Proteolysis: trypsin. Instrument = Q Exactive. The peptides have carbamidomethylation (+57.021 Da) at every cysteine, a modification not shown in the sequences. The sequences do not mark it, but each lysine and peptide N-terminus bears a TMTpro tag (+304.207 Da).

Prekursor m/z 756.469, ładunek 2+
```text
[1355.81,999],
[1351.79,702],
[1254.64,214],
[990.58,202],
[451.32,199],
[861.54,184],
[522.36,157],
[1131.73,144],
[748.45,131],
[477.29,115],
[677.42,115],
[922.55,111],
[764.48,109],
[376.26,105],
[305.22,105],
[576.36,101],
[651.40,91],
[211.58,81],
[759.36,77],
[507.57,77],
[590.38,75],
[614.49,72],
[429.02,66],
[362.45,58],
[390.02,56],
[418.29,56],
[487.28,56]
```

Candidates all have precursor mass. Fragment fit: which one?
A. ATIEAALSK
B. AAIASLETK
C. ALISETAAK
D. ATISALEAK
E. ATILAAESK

Answer: D
The counts of b and y ions that match are 5 for A, 2 for B, 4 for C, 12 for D and 5 for E.

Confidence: 0.99
Explained peaks:
- b7, 990.58
- y1, 451.32
- b6, 861.54
- y2, 522.36
- b5, 748.45
- b2, 477.29
- b4, 677.42
- y6, 922.55
- y4, 764.48
- b1, 376.26
- intact tag, 305.22
- y3, 651.40
- b3, 590.38